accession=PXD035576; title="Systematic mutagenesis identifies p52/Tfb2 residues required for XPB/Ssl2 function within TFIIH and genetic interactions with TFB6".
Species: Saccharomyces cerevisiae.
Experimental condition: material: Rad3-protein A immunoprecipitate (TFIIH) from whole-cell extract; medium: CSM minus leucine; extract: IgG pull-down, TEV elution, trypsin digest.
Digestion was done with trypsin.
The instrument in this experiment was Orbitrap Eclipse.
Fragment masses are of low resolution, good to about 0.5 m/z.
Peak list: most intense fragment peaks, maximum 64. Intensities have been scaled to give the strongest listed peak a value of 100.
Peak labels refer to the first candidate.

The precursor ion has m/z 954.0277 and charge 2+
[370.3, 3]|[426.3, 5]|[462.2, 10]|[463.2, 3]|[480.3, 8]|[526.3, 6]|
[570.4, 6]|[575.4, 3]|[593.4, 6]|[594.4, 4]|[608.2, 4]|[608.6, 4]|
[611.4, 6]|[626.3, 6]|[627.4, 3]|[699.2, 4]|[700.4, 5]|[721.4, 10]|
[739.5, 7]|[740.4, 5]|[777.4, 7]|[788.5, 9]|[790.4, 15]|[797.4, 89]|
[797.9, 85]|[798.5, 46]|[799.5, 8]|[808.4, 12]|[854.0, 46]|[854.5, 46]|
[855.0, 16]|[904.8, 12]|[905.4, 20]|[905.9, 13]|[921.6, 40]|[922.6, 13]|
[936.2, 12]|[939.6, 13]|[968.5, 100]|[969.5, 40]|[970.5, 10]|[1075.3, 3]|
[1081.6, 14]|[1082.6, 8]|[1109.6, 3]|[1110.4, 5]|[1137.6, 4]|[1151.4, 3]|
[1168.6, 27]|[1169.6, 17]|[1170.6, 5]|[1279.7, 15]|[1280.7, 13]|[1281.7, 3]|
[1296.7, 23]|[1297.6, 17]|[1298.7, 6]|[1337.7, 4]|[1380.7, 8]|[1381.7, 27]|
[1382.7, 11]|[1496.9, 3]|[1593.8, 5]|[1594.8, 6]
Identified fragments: 370.3 -> y3 | 570.4 -> y5 | 699.2 -> y6 | 968.5 -> y9 | 1081.6 -> y10 | 1168.6 -> y11 | 1296.7 -> y12 | 1496.9 -> y14 | 1593.8 -> y15 | 797.4 -> y15(2+) | 854.0 -> y16(2+) | 611.4 -> b6 | 739.5 -> b7 | 939.6 -> b9 | 1137.6 -> b11 | 1337.7 -> b13 | 1279.7 -> y12-NH3 | 788.5 -> y15-H2O(2+) | 480.3 -> b5-H2O | 593.4 -> b6-H2O | 721.4 -> b7-H2O | 808.4 -> b8-H2O | 921.6 -> b9-H2O | 922.6 -> b9-H2O M+1 | 969.5 -> y9 M+1 | 1082.6 -> y10 M+1 | 1169.6 -> y11 M+1 | 1280.7 -> y12-NH3 M+1 | 1297.6 -> y12 M+1 | 1594.8 -> y15 M+1
Sequence: ISLPSIQSLPTAETVTIH
ID confidence: 0.99
Next best: none found
Mods: none | Elemental formula: C85H143N21O28 | Calculated mass: 1906.0411 Da | Mass error: -0.2 ppm | Intensity explained: 57% | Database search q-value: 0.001 | Protein's organism: Saccharomyces cerevisiae | Termini: one end was not made by the enzyme | Order not fixed by the main ion series: I1-S2, S5-I6, P10-T11, T14-V15, T16-H18